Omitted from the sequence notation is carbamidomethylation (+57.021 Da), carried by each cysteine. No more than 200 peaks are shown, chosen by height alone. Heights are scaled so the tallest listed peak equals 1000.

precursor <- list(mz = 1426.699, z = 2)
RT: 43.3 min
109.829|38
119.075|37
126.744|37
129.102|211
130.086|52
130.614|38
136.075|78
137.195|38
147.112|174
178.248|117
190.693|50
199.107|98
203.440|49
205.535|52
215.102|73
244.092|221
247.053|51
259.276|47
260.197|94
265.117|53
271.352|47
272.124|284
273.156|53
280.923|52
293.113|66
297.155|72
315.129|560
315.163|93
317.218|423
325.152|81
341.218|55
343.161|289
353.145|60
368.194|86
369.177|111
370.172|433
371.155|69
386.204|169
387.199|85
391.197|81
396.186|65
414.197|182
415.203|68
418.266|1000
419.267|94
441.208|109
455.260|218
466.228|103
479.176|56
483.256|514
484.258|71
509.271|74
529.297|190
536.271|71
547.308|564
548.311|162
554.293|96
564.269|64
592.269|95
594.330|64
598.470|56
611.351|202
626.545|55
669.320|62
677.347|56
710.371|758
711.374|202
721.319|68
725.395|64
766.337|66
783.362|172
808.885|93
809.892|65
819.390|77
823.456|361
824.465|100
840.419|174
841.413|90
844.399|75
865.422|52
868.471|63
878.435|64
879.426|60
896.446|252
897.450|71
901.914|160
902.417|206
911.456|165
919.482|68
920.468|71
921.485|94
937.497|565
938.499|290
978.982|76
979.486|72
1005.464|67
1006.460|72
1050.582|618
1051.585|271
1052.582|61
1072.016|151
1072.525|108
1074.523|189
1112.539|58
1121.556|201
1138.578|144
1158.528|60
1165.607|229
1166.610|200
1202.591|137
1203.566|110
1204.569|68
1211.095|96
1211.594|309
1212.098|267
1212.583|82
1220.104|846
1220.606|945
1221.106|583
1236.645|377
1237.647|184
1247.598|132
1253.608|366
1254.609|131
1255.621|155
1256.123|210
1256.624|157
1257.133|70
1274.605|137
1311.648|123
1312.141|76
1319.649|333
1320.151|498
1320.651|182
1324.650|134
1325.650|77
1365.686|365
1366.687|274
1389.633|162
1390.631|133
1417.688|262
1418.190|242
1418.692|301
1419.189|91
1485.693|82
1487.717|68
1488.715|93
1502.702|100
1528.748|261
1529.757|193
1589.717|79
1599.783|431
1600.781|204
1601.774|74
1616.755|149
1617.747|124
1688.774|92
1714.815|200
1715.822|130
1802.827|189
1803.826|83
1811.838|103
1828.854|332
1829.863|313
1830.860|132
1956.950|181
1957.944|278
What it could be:
1) VDGAAPTGNIKNDAYEADINLYETGLK (confidence 99%)
Modified residues: none | Formula: C124H194N32O45 | Theoretical neutral mass: 2851.3876 Da | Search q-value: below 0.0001 | Residues the ladder does not order: V1-D2, P6-G8
Peak labels: 129.102 (y1-H2O), 130.086 (y1-NH3), 136.075 (immonium Y), 147.112 (y1), 199.107 (internal PT), 215.102 (b2), 244.092 (internal DGA), 260.197 (y2), 265.117 (internal YE-CO), 272.124 (b3), 293.113 (internal YE), 297.155 (internal GAAP), 315.129 (internal DGAA), 317.218 (y3), 325.152 (b4-H2O), 341.218 (internal INL), 343.161 (b4), 370.172 (internal PTGN), 386.204 (a5), 391.197 (internal NLY), 396.186 (b5-H2O), 414.197 (b5), 415.203 (b5 isotope), 418.266 (y4), 419.267 (y4 isotope), 479.176 (internal DAYE), 483.256 (internal PTGNI), 484.258 (internal PTGNI isotope), 529.297 (y5-H2O), 547.308 (y5), 548.311 (y5 isotope), 611.351 (internal PTGNIK), 669.320 (b8), 710.371 (y6), 711.374 (y6 isotope), 766.337 (b9-NH3), 783.362 (b9), 808.885 (b16(2+)), 823.456 (y7), 824.465 (y7 isotope), 844.399 (b17(2+)), 878.435 (b10-H2O), 879.426 (b10-NH3), 896.446 (b10), 897.450 (b10 isotope), 901.914 (b18(2+)), 902.417 (b18(2+) isotope), 919.482 (y8-H2O), 920.468 (y8-NH3), 937.497 (y8), 938.499 (y8 isotope), 978.982 (y17(2+)), 979.486 (y17(2+) isotope), 1050.582 (y9), 1051.585 (y9 isotope), 1052.582 (y9 2nd isotope), 1072.016 (b21(2+)), 1072.525 (b21(2+) isotope), 1112.539 (y20-NH3(2+)), 1121.556 (b12-NH3), 1138.578 (b12), 1165.607 (y10), 1166.610 (y10 isotope), 1211.095 (y22-H2O(2+)), 1211.594 (y22-NH3(2+)), 1212.098 (y22-NH3(2+) isotope), 1220.104 (y22(2+)), 1220.606 (y22(2+) isotope), 1221.106 (y22(2+) 2nd isotope), 1236.645 (y11), 1237.647 (y11 isotope), 1253.608 (b13), 1254.609 (b13 isotope), 1255.621 (y23(2+)), 1256.123 (y23(2+) isotope), 1256.624 (y23(2+) 2nd isotope), 1257.133 (y23(2+) 3rd isotope), 1319.649 (y25(2+)), 1320.151 (y25(2+) isotope), 1320.651 (y25(2+) 2nd isotope), 1324.650 (b14), 1325.650 (b14 isotope), 1365.686 (y12), 1366.687 (y12 isotope), 1417.688 (parent-H2O(2+)), 1418.190 (parent-H2O(2+) isotope), 1418.692 (parent-H2O(2+) 2nd isotope), 1419.189 (parent-H2O(2+) 3rd isotope), 1487.717 (b15), 1488.715 (b15 isotope), 1528.748 (y13), 1529.757 (y13 isotope), 1599.783 (y14), 1600.781 (y14 isotope), 1601.774 (y14 2nd isotope), 1616.755 (b16), 1617.747 (b16 isotope), 1714.815 (y15), 1715.822 (y15 isotope), 1802.827 (b18), 1803.826 (b18 isotope), 1811.838 (y16-NH3), 1828.854 (y16), 1829.863 (y16 isotope), 1830.860 (y16 2nd isotope), 1956.950 (y17), 1957.944 (y17 isotope)

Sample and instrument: Sample: Prevotella intermedia ATCC 25611 = DSM 20706. Recorded for this sample: strain: ATCC 25611. Peptides were produced with trypsin as the protease. Instrument = Orbitrap Fusion Lumos.